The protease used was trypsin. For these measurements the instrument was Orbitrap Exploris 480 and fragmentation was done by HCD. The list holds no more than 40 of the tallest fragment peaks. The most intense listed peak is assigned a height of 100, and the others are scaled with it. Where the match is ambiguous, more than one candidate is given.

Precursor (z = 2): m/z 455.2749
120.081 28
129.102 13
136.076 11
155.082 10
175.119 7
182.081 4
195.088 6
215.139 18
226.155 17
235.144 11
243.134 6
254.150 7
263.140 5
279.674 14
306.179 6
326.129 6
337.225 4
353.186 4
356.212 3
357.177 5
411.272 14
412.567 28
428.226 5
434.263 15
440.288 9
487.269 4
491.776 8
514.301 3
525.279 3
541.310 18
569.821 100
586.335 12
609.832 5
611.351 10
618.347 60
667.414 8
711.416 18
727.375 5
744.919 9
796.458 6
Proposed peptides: {"IENLPKPV": "75%", "something unlisted": "25%"}
Precursor neutral mass: 908.535 Da
Fragment annotation:
ion	m/z
y2	215.139
y4	440.288
y6	667.414
y7	796.458
b2	243.134
b3	357.177